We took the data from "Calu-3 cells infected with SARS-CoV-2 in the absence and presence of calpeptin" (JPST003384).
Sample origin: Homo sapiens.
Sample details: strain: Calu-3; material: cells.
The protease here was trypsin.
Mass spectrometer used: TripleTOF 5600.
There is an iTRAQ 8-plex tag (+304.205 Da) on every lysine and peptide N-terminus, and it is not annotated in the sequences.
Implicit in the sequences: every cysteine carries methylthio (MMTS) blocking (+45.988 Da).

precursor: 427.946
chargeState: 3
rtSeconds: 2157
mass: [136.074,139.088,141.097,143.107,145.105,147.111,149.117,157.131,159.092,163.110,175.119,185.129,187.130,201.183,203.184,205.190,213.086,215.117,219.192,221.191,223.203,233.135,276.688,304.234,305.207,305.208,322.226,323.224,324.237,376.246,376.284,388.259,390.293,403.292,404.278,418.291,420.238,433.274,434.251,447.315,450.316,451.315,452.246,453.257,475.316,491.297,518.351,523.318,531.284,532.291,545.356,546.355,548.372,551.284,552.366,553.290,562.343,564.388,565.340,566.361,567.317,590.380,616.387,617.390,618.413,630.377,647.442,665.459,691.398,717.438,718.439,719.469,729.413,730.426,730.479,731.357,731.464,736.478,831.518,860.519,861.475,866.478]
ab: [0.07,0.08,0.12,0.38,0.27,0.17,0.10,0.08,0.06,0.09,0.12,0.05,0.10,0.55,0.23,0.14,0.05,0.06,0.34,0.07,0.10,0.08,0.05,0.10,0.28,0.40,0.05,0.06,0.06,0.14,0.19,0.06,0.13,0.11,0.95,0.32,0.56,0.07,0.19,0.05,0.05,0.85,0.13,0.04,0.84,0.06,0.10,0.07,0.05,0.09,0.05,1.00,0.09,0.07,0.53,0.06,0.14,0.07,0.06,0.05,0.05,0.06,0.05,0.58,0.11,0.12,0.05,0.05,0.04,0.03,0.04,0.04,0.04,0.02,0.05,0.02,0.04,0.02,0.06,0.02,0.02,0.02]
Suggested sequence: VAAALTK
Posterior probability: 85%
Runners-up: VAAAITK (5%)
Leucine and isoleucine cannot be told apart here.
Modified residues: only the fixed ones | Elemental formula: C44[13C]14H104N14[15N]2O15 | Monoisotopic mass: 1280.8277 Da | Intensity explained: 43% | Bonds covered: 6 of 6 | Stretches of unproven order: none
Assigned peaks for the first candidate: {"AL-28 internal": 157.13, "AL internal": 185.13, "y2^2": 276.69, "a1": 376.28, "b1": 404.28, "a2": 447.32, "y1": 451.32, "b2": 475.32, "a3": 518.35, "b3": 546.36, "y2": 552.37, "b4": 617.39, "y3-18": 647.44, "y3": 665.46, "y4-17": 719.47, "b5": 730.48, "y4": 736.48, "b6": 831.52}